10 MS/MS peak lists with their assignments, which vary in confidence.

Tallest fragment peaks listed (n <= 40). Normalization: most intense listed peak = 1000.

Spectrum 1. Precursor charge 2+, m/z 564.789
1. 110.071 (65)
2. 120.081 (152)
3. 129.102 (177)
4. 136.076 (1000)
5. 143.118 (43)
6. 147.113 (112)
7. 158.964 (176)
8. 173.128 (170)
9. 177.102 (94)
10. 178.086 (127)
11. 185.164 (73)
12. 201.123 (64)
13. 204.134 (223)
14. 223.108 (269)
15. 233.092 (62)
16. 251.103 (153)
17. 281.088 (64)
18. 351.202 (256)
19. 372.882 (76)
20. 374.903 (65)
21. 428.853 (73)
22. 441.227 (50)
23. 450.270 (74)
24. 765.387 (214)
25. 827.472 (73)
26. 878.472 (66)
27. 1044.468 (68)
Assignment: YSIGNGSVFGK
Confidence in the match: 0.99
Explained intensity: 74%; Bond coverage: 6 of 10; Specificity: one end was not made by the enzyme; Order not fixed by the main ion series: Y1-S2, G4-S7
Marked peaks:
147.113  y1
204.134  y2
351.202  y3
450.270  y4
765.387  y8
878.472  y9
251.103  b2
129.102  y1-H2O
233.092  b2-H2O
223.108  a2
173.128  int SI-CO
201.123  int SI
120.081  Imm-F
136.076  Imm-Y

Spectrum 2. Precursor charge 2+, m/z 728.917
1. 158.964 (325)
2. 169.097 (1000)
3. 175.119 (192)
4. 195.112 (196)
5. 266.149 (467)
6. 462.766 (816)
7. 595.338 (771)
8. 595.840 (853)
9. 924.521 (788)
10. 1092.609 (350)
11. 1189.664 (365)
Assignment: PAVPPAPGPGQVTLR
Confidence in the match: 0.90
Explained intensity: 95%; Bond coverage: 5 of 14; Order not fixed by the main ion series: P1-A2, P5-A6, P7-L14
Marked peaks:
175.119  y1
924.521  y9
462.766  y9 2+
1092.609  y11
1189.664  y12
595.338  y12 2+
169.097  b2
195.112  int PP
266.149  int PPA
595.840  y12 2+ iso1

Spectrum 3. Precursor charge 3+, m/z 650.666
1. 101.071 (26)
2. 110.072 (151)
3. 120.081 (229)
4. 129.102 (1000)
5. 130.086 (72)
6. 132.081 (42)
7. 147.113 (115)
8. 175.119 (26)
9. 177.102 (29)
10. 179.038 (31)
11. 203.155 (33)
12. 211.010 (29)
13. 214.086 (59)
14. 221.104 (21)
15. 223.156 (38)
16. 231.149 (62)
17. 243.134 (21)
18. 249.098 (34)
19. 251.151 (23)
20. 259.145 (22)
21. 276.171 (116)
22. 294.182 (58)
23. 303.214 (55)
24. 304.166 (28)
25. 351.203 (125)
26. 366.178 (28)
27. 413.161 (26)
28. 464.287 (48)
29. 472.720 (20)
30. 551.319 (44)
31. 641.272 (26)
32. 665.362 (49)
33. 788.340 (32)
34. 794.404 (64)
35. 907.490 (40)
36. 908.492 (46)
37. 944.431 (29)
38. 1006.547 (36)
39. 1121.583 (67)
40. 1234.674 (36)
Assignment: [+57.0215]-VFM[+15.9949]QHIDVLENSLGFK
Confidence in the match: 0.70
Marked peaks:
147.113  y1
294.182  y2
351.203  y3
464.287  y4
551.319  y5
665.362  y6
794.404  y7
907.490  y8
1121.583  y10
1234.674  y11
304.166  b2
944.431  b7
472.720  b7 2+
130.086  y1-NH3
129.102  a1
276.171  a2
223.156  int HI-CO
243.134  int LE
251.151  int HI
366.178  int HID
413.161  int M[+15.9949]QH
101.071  Imm-Q
110.072  Imm-H
120.081  Imm-F
908.492  y8 iso1

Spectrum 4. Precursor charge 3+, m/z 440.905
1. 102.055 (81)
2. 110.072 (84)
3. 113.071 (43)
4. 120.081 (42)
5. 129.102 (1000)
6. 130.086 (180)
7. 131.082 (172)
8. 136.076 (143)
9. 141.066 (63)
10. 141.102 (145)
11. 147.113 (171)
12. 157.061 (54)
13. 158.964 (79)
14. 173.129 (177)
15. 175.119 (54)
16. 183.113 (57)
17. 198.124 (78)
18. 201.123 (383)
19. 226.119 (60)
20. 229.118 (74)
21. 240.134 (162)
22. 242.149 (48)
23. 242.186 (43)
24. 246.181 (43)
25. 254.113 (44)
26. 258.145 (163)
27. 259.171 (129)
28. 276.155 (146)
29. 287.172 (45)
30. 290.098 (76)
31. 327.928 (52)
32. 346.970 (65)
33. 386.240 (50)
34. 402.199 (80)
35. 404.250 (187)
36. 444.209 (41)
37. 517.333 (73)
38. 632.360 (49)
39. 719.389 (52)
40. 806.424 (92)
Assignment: [+57.0215]-TKDLSSDIKEK
Confidence in the match: 0.70
Other candidates: TK[+57.0215]DLSSDIKEK (prob. 0.05)
Localization is not certain.
Marked peaks, assuming the first:
147.113  y1
276.155  y2
404.250  y3
517.333  y4
259.171  y4 2+
632.360  y5
719.389  y6
806.424  y7
287.172  b2
402.199  b3
258.145  b4 2+
129.102  y1-H2O
130.086  y1-NH3
386.240  y3-H2O
131.082  a1
290.098  int SSD
102.055  Imm-E

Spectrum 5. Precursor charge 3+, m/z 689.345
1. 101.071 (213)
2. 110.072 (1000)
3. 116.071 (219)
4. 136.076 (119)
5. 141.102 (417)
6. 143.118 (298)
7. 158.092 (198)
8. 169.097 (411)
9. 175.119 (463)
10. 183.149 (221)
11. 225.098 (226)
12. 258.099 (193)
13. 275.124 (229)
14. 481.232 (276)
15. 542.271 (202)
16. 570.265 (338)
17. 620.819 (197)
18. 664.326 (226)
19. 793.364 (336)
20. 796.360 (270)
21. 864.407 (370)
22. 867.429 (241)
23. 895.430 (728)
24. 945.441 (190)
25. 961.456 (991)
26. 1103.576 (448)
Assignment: [+57.0215]-LFDHPEVPIPAESESVSR
Confidence in the match: 0.25
Other candidates: LFDH[+57.0215]PEVPIPAESESVSR (prob. 0.10)
Localization is not certain.
Marked peaks, assuming the first:
175.119  y1
664.326  y6
793.364  y7
864.407  y8
961.456  y9
481.232  y9 2+
570.265  b4
796.360  b6
895.430  b7
158.092  y1-NH3
143.118  a1
542.271  a4
867.429  a7
141.102  int PA-CO
169.097  int PA
110.072  Imm-H

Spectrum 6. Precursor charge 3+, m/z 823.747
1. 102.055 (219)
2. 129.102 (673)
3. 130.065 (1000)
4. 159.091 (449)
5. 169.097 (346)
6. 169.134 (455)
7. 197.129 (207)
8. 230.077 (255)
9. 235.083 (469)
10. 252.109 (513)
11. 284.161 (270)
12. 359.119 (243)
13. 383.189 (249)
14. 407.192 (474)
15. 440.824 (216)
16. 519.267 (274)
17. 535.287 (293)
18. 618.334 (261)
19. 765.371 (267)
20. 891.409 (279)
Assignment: NHPAVVM[+15.9949]WSVANEPVSSLKPAGY
Confidence in the match: 0.90
Explained intensity: 64%; Bond coverage: 6 of 22; Specificity: one end was not made by the enzyme; Order not fixed by the main ion series: N1-H2, P3-V5, W8-L18, P20-Y23
Marked peaks:
407.192  y4
535.287  y5
252.109  b2
519.267  b5
618.334  b6
765.371  b7
383.189  b7 2+
235.083  b2-NH3
169.097  int PA
169.134  int PV-CO
197.129  int PV
284.161  int PVS
102.055  Imm-E
159.091  Imm-W

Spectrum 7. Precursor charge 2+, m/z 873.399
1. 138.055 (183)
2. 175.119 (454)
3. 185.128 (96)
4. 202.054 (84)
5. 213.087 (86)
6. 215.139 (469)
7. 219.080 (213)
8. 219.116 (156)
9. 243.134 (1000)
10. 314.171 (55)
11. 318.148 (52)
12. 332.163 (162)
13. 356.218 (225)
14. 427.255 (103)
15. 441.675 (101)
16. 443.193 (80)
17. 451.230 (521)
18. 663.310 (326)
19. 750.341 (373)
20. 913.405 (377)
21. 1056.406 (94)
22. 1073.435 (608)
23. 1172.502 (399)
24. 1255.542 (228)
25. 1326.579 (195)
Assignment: LQ[+0.9840]LAM[+15.9949]VC[+57.0215]YSPDFER
Confidence in the match: 0.98
Explained intensity: 91%; Bond coverage: 10 of 13; Order not fixed by the main ion series: L1-Q2, P10-D11, F12-E13
Marked peaks:
175.119  y1
451.230  y3
663.310  y5
750.341  y6
913.405  y7
1073.435  y8
1172.502  y9
243.134  b2
356.218  b3
427.255  b4
1056.406  y8-NH3
1255.542  y10-CH4SO
1326.579  y11-CH4SO
215.139  a2
185.128  int LA
213.087  int PD
219.080  int AM[+15.9949]
314.171  int Q[+0.9840]LA
318.148  int AM[+15.9949]V
332.163  int LAM[+15.9949]

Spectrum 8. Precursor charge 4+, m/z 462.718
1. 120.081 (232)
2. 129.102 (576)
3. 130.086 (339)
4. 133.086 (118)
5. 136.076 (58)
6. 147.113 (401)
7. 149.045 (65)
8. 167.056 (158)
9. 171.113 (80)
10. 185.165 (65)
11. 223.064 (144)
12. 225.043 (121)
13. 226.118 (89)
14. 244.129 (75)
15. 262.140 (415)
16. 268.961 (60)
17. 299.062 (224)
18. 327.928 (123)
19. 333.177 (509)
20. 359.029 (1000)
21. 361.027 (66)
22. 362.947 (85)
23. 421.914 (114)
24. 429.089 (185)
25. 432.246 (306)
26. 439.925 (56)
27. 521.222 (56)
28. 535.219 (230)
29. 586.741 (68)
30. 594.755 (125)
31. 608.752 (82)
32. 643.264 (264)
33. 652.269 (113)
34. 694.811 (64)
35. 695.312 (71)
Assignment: IKENGVC[+57.0215]TEFSLVADK plus a calcium ion in place of two protons (+37.947 Da), site not determined
Confidence in the match: 0.40
Marked peaks:
147.113  y1
262.140  y2
333.177  y3
432.246  y4
535.219  b9 2+
608.752  b10 2+
652.269  b11 2+
129.102  y1-H2O
130.086  y1-NH3
244.129  y2-H2O
643.264  b11-H2O 2+
171.113  int VA
120.081  Imm-F

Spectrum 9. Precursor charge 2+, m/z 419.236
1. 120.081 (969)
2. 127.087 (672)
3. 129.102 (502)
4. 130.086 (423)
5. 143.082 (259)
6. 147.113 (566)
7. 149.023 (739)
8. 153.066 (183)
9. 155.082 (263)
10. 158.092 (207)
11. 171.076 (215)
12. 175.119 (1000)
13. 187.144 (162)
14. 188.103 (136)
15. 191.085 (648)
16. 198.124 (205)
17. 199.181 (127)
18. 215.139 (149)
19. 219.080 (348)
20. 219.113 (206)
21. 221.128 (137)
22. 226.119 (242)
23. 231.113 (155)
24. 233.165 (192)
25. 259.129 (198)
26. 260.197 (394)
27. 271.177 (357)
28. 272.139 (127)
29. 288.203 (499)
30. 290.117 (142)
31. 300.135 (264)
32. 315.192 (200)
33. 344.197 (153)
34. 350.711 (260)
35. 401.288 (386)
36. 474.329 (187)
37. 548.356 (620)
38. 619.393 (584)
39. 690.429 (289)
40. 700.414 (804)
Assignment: M[+15.9949]AAFILR
Confidence in the match: 0.99
Explained intensity: 50%; Bond coverage: 6 of 6; Order not fixed by the main ion series: none
Marked peaks:
175.119  y1
288.203  y2
401.288  y3
548.356  y4
619.393  y5
690.429  y6
219.080  b2
290.117  b3
158.092  y1-NH3
271.177  y2-NH3
155.082  b2-CH4SO
226.119  b3-CH4SO
191.085  a2
143.082  int AA
219.113  int AF
120.081  Imm-F

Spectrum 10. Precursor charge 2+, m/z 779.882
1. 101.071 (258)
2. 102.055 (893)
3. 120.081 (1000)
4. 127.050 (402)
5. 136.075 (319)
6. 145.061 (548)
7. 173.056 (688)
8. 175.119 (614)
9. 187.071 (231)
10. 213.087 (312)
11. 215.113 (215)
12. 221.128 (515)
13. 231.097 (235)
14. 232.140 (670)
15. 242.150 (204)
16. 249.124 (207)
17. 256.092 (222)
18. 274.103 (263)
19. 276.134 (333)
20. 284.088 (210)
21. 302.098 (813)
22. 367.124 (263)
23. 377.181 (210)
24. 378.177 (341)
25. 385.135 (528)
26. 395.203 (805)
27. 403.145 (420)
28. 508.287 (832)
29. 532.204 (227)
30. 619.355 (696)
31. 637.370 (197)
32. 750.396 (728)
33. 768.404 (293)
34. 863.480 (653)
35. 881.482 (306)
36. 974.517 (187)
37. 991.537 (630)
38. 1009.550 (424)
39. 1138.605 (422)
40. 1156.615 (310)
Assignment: N[+0.9840]GETFQLM[+15.9949]LLYGR
Confidence in the match: 0.99
Explained intensity: 73%; Bond coverage: 9 of 12; Order not fixed by the main ion series: N1-G2, Q6-L7, M8-L9
Marked peaks:
175.119  y1
232.140  y2
395.203  y3
508.287  y4
768.404  y6
1009.550  y8
1156.615  y9
173.056  b2
302.098  b3
403.145  b4
215.113  y2-NH3
378.177  y3-NH3
284.088  b3-H2O
385.135  b4-H2O
532.204  b5-H2O
145.061  a2
274.103  a3
187.071  int GE
213.087  int ET-H2O
221.128  int TF-CO
231.097  int ET
242.150  int QL
249.124  int TF
276.134  int FQ
377.181  int TFQ
101.071  Imm-Q
102.055  Imm-E
120.081  Imm-F
136.075  Imm-Y

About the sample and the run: Derived from Rattus norvegicus. The study defines the protein composition of scent marks deposited by female rats and compares it with voided urine and clitoral gland extracts to identify the tissue origin of scent proteins. Samples come from Brown Norway and Wistar Han laboratory females and from wild-caught females, and were analysed by label-free quantitative proteomics. Digest: trypsin.